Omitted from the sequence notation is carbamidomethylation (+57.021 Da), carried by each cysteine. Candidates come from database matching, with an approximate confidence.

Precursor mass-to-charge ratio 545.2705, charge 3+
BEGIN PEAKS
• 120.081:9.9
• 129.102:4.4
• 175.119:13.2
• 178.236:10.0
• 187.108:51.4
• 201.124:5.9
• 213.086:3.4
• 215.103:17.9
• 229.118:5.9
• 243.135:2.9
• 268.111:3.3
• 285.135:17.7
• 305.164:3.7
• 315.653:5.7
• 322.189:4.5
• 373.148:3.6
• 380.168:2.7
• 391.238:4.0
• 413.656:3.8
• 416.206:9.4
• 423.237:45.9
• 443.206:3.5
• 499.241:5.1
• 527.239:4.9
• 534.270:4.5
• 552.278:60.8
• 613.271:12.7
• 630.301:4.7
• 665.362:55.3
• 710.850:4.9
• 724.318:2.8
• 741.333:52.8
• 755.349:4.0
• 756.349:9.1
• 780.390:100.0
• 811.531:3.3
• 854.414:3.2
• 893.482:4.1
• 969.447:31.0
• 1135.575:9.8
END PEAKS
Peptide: DVFHNQLDLETFR, probability 99%
Theoretical neutral mass: 1632.7896 Da
Precursor mass error: +0.0 ppm
Explained intensity: 86%
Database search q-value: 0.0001
From protein: Bromodomain adjacent to zinc finger domain protein 1A (LOC113504729, A0A7E5WQD0)
Location: 399-411
Measured neutral mass: 1632.790 Da
Peak labels:
- y6, 780.390
- y4, 552.278
- y5, 665.362
- b6, 741.333
- a2, 187.108
- y3, 423.237
- b8, 969.447
- b2, 215.103
- int FH, 285.135
- y1, 175.119
- b5, 613.271
- imm. F, 120.081
- y9, 1135.575
- int LD-CO, 201.124
- int LD, 229.118
- int FHNQ, 527.239
- y4-H2O, 534.270
- y2, 322.189
- y7, 893.482
- y2-NH3, 305.164
- b7, 854.414
- int LE, 243.135
- int HNQ, 380.168

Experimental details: The study's record names Spodoptera frugiperda and Trichoplusia ni. The sample: strain: High Five; material: cells; extract: tryptic peptides, high pH reversed-phase prefractionated; method: MaxQuant Andromeda peak list, HCD FTMS. Enzyme: trypsin. Multiply charged fragments may be listed at their singly charged m/z, since the data were charge-deconvoluted.